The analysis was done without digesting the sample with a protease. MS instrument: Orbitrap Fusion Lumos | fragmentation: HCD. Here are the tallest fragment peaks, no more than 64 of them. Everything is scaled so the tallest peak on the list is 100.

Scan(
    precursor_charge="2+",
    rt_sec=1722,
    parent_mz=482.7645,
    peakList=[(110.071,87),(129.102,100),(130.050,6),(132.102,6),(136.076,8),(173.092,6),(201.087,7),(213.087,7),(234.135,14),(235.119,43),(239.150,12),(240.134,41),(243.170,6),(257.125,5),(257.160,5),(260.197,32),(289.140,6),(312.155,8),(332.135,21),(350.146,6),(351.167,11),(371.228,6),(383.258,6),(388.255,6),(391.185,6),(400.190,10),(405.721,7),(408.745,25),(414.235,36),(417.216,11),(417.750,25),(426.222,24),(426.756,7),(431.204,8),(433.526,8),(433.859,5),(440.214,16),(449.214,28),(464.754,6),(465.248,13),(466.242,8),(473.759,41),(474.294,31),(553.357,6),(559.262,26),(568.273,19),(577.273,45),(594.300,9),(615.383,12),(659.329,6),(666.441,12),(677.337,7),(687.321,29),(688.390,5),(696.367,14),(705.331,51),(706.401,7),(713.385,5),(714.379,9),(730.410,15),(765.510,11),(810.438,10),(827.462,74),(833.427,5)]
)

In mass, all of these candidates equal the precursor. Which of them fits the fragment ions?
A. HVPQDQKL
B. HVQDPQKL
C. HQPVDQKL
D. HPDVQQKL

Best fit: D
In terms of matched b and y ions, the counts are 10 for A, 10 for B, 10 for C and 15 for D.

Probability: 99%
Explained peaks: imm H 110.071, y1 132.102, internal PD 213.087, b2 235.119, y2-NH3 243.170, internal QQ 257.125, internal QK 257.160, y2 260.197, b5²⁺ 289.140, internal PDV 312.155, b3-H2O 332.135, b3 350.146, y3-NH3 371.228, y3 388.255, y7-NH3²⁺ 405.721, y7²⁺ 414.235, b7²⁺ 417.216, b4-H2O 431.204, internal PDVQ 440.214, b4 449.214, precursor-H2O²⁺ 473.759, b5-H2O 559.262, internal PDVQQ 568.273, b5 577.273, y5 615.383, a6 677.337, b6-H2O 687.321, internal PDVQQK 696.367, b6 705.331, y6-NH3 713.385, y6 730.410, y7-NH3 810.438, y7 827.462, b7 833.427